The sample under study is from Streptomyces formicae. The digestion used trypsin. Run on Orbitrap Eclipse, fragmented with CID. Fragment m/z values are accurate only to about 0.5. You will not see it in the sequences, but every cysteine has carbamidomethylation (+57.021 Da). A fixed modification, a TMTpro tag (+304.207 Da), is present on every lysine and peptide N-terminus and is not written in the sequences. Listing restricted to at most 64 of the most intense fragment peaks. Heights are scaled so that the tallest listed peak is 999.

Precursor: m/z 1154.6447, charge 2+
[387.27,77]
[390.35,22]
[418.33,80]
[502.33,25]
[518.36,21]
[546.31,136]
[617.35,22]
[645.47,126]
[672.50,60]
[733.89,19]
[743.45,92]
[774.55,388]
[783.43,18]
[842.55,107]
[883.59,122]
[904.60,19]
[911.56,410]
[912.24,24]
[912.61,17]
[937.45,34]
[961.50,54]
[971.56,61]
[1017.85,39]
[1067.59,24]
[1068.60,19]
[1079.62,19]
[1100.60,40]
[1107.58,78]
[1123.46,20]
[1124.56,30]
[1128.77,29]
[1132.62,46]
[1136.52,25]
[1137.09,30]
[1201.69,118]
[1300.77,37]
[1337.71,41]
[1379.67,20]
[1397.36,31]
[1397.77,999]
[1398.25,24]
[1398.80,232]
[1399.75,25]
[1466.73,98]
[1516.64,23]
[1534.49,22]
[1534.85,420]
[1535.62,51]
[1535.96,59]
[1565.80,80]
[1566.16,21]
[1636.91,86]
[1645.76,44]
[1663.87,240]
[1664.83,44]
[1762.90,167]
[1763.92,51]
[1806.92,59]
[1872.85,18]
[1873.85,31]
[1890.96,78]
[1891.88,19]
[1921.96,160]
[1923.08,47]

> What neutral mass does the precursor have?
The expression (m/z − 1.00728) × 2 evaluates to 2307.275 Da.

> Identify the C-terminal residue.
It is arginine (R).

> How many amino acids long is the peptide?
18 residues in total.

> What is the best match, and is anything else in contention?
LQVEHPVTEEVAGIDLVR, 0.99

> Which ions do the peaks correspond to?
y3 387.27
y4 502.33
y6 672.50
y7 743.45
y8 842.55
y9 971.56
y10 1100.60
y11 1201.69
y12 1300.77
y13 1397.77
y14 1534.85
y15 1663.87
y16 1762.90
y17 1890.96
b1 418.33
b2 546.31
b3 645.47
b4 774.55
b5 911.56
b7 1107.58
b9 1337.71
b10 1466.73
b11 1565.80
b12 1636.91
b14 1806.92
b15 1921.96
b15 2+ 961.50
b17 2+ 1067.59
y13-H2O 1379.67
a1 390.35
a2 518.36
a3 617.35
a5 883.59
a7 1079.62
y15 13C 1664.83
y16 13C 1763.92
y17 13C 1891.88
b15 13C 1923.08

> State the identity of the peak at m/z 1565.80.
mz=1565.80; ion=b11; description=the first 11 residues (LQVEHPVTEEV), charge 1+